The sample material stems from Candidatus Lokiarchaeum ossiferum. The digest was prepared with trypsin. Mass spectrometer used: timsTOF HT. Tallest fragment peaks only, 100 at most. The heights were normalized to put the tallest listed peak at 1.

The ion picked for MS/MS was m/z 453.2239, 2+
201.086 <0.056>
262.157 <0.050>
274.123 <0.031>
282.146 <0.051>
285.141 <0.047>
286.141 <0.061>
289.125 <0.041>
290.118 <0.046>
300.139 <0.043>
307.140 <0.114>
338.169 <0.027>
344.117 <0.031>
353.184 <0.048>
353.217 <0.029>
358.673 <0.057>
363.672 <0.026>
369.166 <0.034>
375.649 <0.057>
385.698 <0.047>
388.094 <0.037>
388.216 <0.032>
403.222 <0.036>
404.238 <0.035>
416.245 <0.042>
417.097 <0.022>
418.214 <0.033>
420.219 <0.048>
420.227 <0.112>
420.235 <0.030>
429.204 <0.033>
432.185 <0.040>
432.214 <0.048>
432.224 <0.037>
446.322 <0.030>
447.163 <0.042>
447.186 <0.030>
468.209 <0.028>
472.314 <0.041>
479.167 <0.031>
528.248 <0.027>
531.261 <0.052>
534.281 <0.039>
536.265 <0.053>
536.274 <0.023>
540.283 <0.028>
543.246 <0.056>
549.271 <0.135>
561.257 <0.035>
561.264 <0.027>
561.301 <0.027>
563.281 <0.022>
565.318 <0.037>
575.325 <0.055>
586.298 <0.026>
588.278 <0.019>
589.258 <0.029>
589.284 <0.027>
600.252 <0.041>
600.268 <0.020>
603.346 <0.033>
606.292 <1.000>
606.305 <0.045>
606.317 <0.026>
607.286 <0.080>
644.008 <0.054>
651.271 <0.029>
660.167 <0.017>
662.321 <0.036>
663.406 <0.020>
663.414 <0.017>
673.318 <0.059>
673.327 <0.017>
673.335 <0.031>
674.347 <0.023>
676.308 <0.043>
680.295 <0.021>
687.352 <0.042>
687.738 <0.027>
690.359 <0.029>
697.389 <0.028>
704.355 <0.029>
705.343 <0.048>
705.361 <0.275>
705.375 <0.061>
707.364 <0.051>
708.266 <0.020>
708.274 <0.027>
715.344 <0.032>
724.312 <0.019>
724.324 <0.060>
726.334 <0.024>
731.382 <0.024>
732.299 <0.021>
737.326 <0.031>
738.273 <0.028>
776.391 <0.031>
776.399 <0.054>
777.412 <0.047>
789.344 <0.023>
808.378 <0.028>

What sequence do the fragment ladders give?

From precursor m/z 453.2239 and charge 2+, the neutral mass comes to 904.433 Da.

y-ion series, C-terminus onward, starting at 19.018 (water plus a proton):
y2 307.140: +288.122 = a gap (could be C(+57.02) + K, in either order)
y3 420.227: +113.087 = L/I
y4 549.271: +129.044 = E
y5 606.292: +57.021 = G
y6 705.361: +99.069 = V
y7 776.399: +71.038 = A
Step from the final y ion to the whole peptide (MH+): 129.04 = E

So far the sequence reads EAVGEL<gap 288.122>, with masses in place of the unread parts. Any L could be I.

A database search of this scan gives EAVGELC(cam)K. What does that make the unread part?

Gap 288.122 -> C(cam)K (288.126)
Calculated mass 904.432 Da; observed 904.433 Da.

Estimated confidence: 99%
Assigned peaks: 201.09 -> b2, 274.12 -> internal-LC(cam), 282.15 -> b3-H2O, 286.14 -> internal-VGE, 290.12 -> y2-NH3, 307.14 -> y2, 353.18 -> y6++, 420.23 -> y3, 468.21 -> b5-H2O, 531.26 -> y4-H2O, 549.27 -> y4, 588.28 -> y5-H2O, 589.26 -> y5-NH3, 606.29 -> y5, 687.35 -> y6-H2O, 705.36 -> y6, 776.40 -> y7